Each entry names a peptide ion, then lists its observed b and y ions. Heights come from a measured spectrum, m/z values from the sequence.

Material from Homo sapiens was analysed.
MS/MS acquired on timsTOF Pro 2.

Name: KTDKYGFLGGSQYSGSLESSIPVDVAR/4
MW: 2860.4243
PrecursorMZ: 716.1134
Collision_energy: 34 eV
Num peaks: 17
345.177 24 b3
345.224 52 y3
460.251 95 y4
477.258 70 b8++
559.320 48 y5
641.825 77 b12++
656.373 100 y6
769.457 43 y7
838.899 57 b16++
840.425 38 b7
856.489 23 y8
943.521 21 y9
959.963 24 b18++
1046.995 58 b20++
1067.552 11 b10
1072.563 88 y10
1154.584 39 b11

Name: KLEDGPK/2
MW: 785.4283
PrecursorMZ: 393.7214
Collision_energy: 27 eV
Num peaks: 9
244.166 12 y2
301.187 67 y3
371.229 8 b3
416.214 39 y4
486.256 23 b4
543.277 10 b5
545.257 64 y5
640.330 16 b6
658.341 100 y6

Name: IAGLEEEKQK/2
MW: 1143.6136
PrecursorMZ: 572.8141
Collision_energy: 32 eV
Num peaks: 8
242.150 88 b3
403.266 20 y3
532.309 82 y4
661.352 100 y5
790.394 97 y6
903.478 95 y7
960.500 67 y8
1031.537 17 y9

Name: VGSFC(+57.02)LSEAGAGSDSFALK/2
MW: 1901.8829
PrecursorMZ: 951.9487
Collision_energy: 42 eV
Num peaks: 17
391.198 87 b4
478.302 89 y4
551.228 73 b5
565.334 100 y5
664.312 87 b6
767.393 24 y7
824.415 100 y8
880.387 84 b8
895.452 29 y9
951.424 22 b9
952.473 82 y10
1023.511 60 y11
1152.553 56 y12
1239.585 22 y13
1338.563 71 b14
1352.669 53 y14
1512.700 24 y15

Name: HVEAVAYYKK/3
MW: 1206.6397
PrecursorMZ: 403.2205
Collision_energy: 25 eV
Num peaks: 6
237.135 76 b2
275.208 24 y2
366.177 62 b3
437.214 100 b4
438.271 46 y3
601.334 24 y4

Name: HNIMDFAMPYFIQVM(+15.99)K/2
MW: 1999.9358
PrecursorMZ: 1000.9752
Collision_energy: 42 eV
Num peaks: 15
252.109 81 b2
365.193 33 b3
496.234 91 b4
521.275 68 y4
611.261 47 b5
758.329 100 b6
781.428 59 y6
829.366 30 b7
960.407 29 b8
1041.544 54 y8
1057.459 33 b9
1172.584 13 y9
1220.523 15 b10
1390.690 32 y11
1636.757 58 y13

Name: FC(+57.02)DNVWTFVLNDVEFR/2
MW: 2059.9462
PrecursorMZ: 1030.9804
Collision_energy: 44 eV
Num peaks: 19
308.106 53 b2
322.187 80 y2
423.133 28 b3
451.230 48 y3
537.176 100 b4
550.298 43 y4
636.245 61 b5
665.325 28 y5
779.368 38 y6
822.324 11 b6
892.452 25 y7
991.521 33 y8
1138.589 61 y9
1239.637 11 y10
1282.593 49 b10
1425.716 84 y11
1511.662 40 b12
1610.731 25 b13
1638.828 40 y13

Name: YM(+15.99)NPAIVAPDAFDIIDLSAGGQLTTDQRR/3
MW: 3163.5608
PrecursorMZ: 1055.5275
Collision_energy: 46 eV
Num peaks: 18
311.106 51 b2
425.149 95 b3
566.297 11 y10++
593.239 66 b5
706.323 42 b6
805.391 10 b7
876.428 59 b8
1039.037 11 y19++
1088.508 12 b10
1145.077 20 y21++
1159.545 33 b11
1180.596 48 y22++
1230.130 50 y23++
1286.672 38 y24++
1322.190 22 y25++
1370.717 100 y26++
1402.740 10 y13
1427.738 56 y27++